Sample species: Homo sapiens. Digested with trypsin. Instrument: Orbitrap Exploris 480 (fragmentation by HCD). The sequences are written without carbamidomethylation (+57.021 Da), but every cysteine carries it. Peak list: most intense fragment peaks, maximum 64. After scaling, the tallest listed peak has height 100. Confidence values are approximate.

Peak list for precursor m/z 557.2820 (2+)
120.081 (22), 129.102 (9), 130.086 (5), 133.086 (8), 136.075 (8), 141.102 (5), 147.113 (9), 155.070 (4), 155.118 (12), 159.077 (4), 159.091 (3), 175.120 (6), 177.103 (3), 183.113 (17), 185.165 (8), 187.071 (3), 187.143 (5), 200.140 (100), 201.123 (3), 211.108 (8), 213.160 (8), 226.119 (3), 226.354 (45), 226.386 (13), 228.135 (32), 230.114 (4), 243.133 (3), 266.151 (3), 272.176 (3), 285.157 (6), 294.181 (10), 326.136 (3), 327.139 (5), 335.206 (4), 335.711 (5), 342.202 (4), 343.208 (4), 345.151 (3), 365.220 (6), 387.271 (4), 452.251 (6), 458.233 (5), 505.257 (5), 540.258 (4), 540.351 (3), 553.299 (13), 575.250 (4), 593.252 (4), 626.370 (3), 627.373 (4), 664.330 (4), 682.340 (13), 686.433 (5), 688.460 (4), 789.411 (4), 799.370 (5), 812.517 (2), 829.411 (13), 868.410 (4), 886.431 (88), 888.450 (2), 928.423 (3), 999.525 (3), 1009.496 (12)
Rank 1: NLGFETSAFK
Confidence in the match: firm, 99%
Modified residues: none
Calculated monoisotopic mass: 1112.5502 Da
Organism: Homo sapiens
Residues the ladder does not order: none
Annotated peaks:
120.08 imm(F)
129.10 y1-H2O+
130.09 y1-NH3+
147.11 y1+
159.08 int. SA
200.14 a2+
211.11 b2-NH3+
228.14 b2+
285.16 b3+
294.18 y2+
365.22 y3+
452.25 y4+
553.30 y5+
664.33 y6-H2O+
682.34 y6+
829.41 y7+
886.43 y8+
999.53 y9+